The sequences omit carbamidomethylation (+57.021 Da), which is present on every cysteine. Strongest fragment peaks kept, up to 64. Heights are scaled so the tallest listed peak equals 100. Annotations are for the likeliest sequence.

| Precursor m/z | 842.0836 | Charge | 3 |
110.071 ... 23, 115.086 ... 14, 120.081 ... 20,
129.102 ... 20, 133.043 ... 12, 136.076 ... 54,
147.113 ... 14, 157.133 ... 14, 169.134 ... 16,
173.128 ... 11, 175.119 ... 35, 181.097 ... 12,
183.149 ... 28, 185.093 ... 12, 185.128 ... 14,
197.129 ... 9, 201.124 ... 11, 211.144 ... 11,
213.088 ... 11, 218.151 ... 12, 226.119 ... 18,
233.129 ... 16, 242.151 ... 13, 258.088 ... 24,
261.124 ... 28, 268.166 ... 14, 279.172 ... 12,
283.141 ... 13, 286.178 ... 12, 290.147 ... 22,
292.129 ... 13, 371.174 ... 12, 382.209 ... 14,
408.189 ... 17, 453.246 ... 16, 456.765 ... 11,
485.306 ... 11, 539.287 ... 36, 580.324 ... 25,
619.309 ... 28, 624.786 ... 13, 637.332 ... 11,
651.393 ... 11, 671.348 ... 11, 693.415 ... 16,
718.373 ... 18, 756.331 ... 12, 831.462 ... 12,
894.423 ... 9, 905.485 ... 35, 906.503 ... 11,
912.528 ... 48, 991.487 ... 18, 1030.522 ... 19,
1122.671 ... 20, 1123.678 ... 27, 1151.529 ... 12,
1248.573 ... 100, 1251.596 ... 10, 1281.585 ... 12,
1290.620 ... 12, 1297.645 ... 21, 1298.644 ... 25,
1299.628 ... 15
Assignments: 175.12 y1 +R, 290.15 y2 +D, 619.31 y5 +LTD, 718.37 y6 +V, 831.46 y7 +L, 991.49 y8 +C, 1151.53 y9 +C, 1248.57 y10 +P, 624.79 y10^2+, 651.39 b7, 906.50 b10 +APS, 129.10 a2, 268.17 int VAP, 283.14 int PQG, 371.17 int PCI, 382.21 int PQGV, 453.25 int PQGVA, 133.04 immonium C(cam)
Top hit: GVIPQGVAPSPCIPCCLVLTDDR, probability 90%
Formula: C107H178N30O34S3
Calculated mass: 2523.2284 Da
Error: +0.2 ppm
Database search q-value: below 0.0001
Source protein: Pleckstrin homology domain-containing family M member 2 (PLEKHM2, Q8IWE5)
Protein positions: 875-897
Order not fixed by the main ion series: G1-V7, A8-S10, P11-I13, L19-D21

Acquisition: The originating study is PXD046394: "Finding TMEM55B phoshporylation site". Taxon: Homo sapiens. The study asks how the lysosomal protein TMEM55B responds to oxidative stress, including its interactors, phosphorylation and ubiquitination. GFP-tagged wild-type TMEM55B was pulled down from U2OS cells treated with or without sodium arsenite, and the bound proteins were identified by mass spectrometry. GFP-Trap immunoprecipitation from U2OS lysates, SDS-PAGE, and excision of gel bands. Proteins were reduced with TCEP, alkylated with chloroacetamide and digested with chymotrypsin. Analysed by nanoLC on an Orbitrap Fusion Lumos; phosphosites scored with Mascot/ptmRS. Conditions of this sample: strain: U2OS; material: cells; genotype: TMEM55B wild type-GFP expression (adenovirus); treatment: sodium arsenite; dose: 300 µM; time: 2 h; extract: GFP pull-down, gel band, chymotrypsin digest. Fragmentation: HCD; instrument: Orbitrap Fusion Lumos.